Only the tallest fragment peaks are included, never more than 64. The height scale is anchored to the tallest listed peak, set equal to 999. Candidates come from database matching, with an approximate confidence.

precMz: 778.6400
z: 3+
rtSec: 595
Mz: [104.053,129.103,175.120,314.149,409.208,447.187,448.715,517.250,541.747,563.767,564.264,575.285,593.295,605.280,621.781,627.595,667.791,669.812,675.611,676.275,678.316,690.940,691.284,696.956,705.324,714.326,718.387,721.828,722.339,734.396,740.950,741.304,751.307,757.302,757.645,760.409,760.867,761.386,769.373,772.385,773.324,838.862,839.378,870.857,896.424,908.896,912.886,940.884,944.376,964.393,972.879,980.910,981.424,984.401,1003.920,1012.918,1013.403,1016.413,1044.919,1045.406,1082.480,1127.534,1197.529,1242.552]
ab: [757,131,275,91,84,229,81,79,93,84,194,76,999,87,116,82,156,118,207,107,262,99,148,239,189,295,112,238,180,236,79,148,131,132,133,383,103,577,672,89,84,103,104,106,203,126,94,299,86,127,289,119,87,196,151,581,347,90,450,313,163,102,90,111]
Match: GGMGSGM[Oxidation]MQM[Oxidation]HDGEGPHRGQNM
Confidence: 80%
Could also be: GGMGSGM[Oxidation]M[Oxidation]QMHDGEGPHRGQNM - 10%; GGMGSGMM[Oxidation]QM[Oxidation]HDGEGPHRGQNM - 5%
Protein match: Zinc resistance-associated protein homolog (DVU_3384, Q725P0)
Fragment ions (best match):
M immonium: 104.053
y8++: 448.715
y10++: 541.747
y5: 605.280
y12++: 667.791
y13++: 741.304
y15-CH4SO++: 838.862
y7: 839.378
y15++: 870.857
y8: 896.424
y17-CH4SO++: 940.884
y16++: 944.376
y17-NH3++: 964.393
y17++: 972.879
y18-CH4SO++: 984.401
y19-CH4SO++: 1012.918
y18++: 1016.413
y19++: 1044.919
y10: 1082.480
y11: 1197.529

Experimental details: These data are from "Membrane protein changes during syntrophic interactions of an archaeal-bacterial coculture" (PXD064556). The study's record names Nitratidesulfovibrio vulgaris str. Hildenborough and Methanococcus maripaludis S2. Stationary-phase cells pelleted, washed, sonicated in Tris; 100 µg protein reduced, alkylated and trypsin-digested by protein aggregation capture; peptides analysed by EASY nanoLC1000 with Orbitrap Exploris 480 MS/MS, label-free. Digest: trypsin. Fragmentation: HCD; instrument: Orbitrap Exploris 480.